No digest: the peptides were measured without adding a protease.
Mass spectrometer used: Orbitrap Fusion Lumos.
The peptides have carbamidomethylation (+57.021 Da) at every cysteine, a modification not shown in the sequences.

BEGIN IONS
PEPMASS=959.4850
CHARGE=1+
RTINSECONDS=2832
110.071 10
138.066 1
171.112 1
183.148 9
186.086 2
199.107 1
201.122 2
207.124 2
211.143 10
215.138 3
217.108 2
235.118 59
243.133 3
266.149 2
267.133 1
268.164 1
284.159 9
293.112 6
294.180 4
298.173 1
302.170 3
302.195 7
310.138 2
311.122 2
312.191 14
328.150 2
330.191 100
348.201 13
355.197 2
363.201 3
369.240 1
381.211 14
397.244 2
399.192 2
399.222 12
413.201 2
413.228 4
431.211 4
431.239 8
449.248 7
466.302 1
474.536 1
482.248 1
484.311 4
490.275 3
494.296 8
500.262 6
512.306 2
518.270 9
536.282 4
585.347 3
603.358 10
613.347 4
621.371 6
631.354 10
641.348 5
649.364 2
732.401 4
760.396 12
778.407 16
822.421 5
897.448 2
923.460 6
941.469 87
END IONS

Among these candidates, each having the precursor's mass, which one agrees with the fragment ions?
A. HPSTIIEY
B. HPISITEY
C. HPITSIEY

Best fit: C
The number of matched b and y ions is 6 for A, 6 for B and 8 for C.

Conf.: 0.99
Marked peaks: 941.47 [prec-18], 235.12 [b2], 778.41 [b7], 312.19 [int. PIT], 348.20 [b3], 760.40 [b7-18], 399.22 [int. PITS], 211.14 [int. PI], 631.35 [b6-18], 110.07 [H immonium], 518.27 [b5-18], 284.16 [int. ITS-18], 183.15 [int. PI-28], 431.24 [b4-18], 449.25 [b4], 293.11 [y2-18], 621.37 [a6], 641.35 [int. PITSIE], 822.42 [y7], 294.18 [int. PIT-18], 536.28 [b5], 431.21 [int. TSIE], 302.17 [int. ITS], 243.13 [int. IE], 215.14 [int. IT], 512.31 [int. PITSI], 207.12 [a2], 311.12 [y2], 649.36 [b6], 201.12 [int. SI]